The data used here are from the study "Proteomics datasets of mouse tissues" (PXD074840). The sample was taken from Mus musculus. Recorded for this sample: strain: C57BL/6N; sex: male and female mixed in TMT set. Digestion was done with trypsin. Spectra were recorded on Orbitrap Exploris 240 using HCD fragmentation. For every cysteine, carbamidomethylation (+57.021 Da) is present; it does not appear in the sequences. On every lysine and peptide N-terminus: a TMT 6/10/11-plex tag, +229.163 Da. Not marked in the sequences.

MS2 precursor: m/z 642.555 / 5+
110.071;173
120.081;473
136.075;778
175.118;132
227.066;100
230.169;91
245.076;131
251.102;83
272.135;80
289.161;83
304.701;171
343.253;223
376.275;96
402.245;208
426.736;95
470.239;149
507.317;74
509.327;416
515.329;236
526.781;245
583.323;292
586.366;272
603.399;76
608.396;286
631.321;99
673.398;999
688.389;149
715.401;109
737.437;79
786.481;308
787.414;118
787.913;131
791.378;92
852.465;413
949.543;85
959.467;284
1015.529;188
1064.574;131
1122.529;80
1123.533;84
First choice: DNTIEHLLPLFLAQLKDECPEVR, very likely, 90%
PTMs: only the fixed ones
Molecular formula: C138[13C]8H236N34[15N]2O42S
Intensity explained: 25%
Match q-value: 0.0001
From protein: Serine/threonine-protein phosphatase 2A 65 kDa regulatory subunit A alpha isoform (Ppp2r1a, Q76MZ3)
Residues the ladder does not order: D1-H6, P9-L10, F11-L12, A13-L15, K16-V22
Annotation:
110.071;173 [immonium H]
120.081;473 [immonium F]
136.075;778 [none]
175.118;132 [y1]
227.066;100 [none]
230.169;91 [tag ion]
245.076;131 [none]
251.102;83 [none]
272.135;80 [none]
289.161;83 [none]
304.701;171 [none]
343.253;223 [none]
376.275;96 [none]
402.245;208 [none]
426.736;95 [none]
470.239;149 [b6^2]
507.317;74 [none]
509.327;416 [none]
515.329;236 [none]
526.781;245 [b7^2]
583.323;292 [b8^2]
586.366;272 [none]
603.399;76 [none]
608.396;286 [none]
631.321;99 [y8^2]
673.398;999 [none]
688.389;149 [b10^2]
715.401;109 [none]
737.437;79 [none]
786.481;308 [none]
787.414;118 [y11^2]
787.913;131 [y11^2 iso1]
791.378;92 [none]
852.465;413 [none]
949.543;85 [none]
959.467;284 [none]
1015.529;188 [none]
1064.574;131 [none]
1122.529;80 [none]
1123.533;84 [none]